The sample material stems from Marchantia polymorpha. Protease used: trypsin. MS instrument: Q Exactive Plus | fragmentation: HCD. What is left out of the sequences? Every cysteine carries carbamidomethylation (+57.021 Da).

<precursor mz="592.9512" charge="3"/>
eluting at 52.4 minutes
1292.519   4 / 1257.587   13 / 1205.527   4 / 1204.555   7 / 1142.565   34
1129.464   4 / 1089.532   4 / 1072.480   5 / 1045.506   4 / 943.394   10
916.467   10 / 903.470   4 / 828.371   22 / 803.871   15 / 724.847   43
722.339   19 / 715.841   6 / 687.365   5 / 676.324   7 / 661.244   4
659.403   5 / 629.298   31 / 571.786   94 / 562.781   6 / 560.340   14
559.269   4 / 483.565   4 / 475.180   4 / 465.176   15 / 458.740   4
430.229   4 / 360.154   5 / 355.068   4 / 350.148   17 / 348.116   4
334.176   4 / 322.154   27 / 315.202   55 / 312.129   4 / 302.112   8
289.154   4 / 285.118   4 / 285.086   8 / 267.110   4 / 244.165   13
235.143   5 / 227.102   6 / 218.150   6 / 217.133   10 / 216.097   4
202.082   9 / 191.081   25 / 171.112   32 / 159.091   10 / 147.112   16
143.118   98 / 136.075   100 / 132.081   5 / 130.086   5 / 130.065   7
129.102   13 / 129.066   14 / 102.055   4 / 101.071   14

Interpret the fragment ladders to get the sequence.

The neutral mass calculated from the precursor m/z 592.9512 and charge 3+ is 1775.832 Da.

Here is the y series, read from the C-terminus and starting from water plus a proton (19.018):
y1 147.112: +128.094 = K
y2 218.150: +71.038 = A
y3 315.202: +97.052 = P
y4 430.229: +115.027 = D
y5 559.269: +129.040 = E
y6 687.365: +128.096 = K
y8 916.467: +229.102 = a gap that could be Q + T
y9 1045.506: +129.039 = E
y10 1142.565: +97.059 = P
y11 1257.587: +115.022 = D
From: last y ion; to: whole peptide (MH+); difference: 519.25 = a stretch that the mass alone does not identify

b ladder as read from the N-terminus, with a proton (1.007) as the base:
b2 171.112: +170.105 = a gap that could be A + V, or G + L/I
b3 334.176: +163.064 = Y

b 334.176 plus y 1257.587 differs from the neutral mass plus two protons by 186.08 = W

What the steps support is <gap 170.105>YWDPE<gap 229.102>KEDPAK; they leave the rest open.

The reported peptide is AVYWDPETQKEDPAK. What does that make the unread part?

The gap of 170.105 is AV, calculated 170.106.
The gap of 229.102 is TQ, calculated 229.106.
The whole peptide comes to 1775.837 Da, against 1775.832 measured.

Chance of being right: 99%
Annotation: 101.071: immonium Q | 102.055: immonium E | 129.102: y1-18 | 130.086: y1-17 | 136.075: immonium Y | 143.118: a2 | 147.112: y1 | 159.091: immonium W | 171.112: b2 | 218.150: y2 | 227.102: int(PE) | 302.112: int(WD) | 315.202: y3 | 322.154: int(YW-28) | 334.176: b3 | 350.148: int(YW) | 430.229: y4 | 458.740: y8^2 | 465.176: int(YWD) | 559.269: y5 | 562.781: y10-18^2 | 571.786: y10^2 | 629.298: y11^2 | 687.365: y6 | 722.339: y12^2 | 803.871: y13^2 | 916.467: y8 | 1045.506: y9 | 1072.480: b9-18 | 1142.565: y10 | 1257.587: y11